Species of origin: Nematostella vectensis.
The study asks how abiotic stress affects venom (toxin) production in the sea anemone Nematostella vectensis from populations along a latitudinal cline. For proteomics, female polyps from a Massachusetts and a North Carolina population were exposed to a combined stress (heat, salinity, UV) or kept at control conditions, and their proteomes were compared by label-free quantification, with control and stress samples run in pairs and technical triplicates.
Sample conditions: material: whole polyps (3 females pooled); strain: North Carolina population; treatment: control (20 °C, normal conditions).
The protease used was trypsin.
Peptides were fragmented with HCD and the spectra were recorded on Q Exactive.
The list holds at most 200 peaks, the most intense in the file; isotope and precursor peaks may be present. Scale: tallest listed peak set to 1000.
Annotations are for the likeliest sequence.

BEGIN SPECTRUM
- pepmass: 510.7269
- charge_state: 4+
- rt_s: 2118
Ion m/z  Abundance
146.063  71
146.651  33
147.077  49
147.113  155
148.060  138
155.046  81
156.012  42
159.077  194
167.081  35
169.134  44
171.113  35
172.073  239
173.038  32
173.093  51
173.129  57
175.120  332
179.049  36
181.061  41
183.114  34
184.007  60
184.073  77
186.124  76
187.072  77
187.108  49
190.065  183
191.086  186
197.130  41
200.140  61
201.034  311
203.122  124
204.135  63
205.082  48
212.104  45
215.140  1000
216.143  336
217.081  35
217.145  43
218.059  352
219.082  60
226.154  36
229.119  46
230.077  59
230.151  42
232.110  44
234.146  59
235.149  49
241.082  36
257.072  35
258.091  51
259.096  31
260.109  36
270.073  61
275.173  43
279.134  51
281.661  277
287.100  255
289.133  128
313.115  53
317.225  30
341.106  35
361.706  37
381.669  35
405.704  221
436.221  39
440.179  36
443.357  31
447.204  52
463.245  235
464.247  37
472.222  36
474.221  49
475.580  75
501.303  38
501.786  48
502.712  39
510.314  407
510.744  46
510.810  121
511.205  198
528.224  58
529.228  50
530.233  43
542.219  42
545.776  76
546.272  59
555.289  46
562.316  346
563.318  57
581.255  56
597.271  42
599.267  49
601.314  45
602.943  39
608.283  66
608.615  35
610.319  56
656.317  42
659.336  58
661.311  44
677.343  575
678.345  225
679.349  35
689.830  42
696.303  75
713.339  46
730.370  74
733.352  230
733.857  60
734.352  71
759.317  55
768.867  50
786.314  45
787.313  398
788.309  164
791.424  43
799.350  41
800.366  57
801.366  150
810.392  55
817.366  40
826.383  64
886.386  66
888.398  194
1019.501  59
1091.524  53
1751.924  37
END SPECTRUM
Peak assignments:
y1 175.120
y3 463.245
y4 562.316
y4^2 281.661
y5 677.343
y8 1019.501
y9^2 545.776
y11^2 689.830
y12^2 733.352
y13^2 768.867
y14^2 826.383
y16^3 608.283
b2 218.059
y5-H2O 659.336
y10-NH3^2 601.314
y14-H2O^2 817.366
b3-H2O 257.072
a2 190.065
internal GND 287.100
internal ASC[Carbamidomethyl]K 447.204
y3 iso1 464.247
y9^2 iso1 546.272
y4 iso1 563.318
y16^3 iso1 608.615
y5 iso1 678.345
y5 iso2 679.349
y12^2 iso1 733.857
y12^2 iso2 734.352
Assignment: GC[Carbamidomethyl]GNDASC[Carbamidomethyl]KADNIDVC[Carbamidomethyl]KR (confidence 99%)
Monoisotopic mass: 2038.8619 Da; Share of listed intensity explained: 32%; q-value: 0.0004; Taxon: Nematostella vectensis; Residues the ladder does not order: G1-C2, G3-N4, C8-K9, D11-I13, C16-K17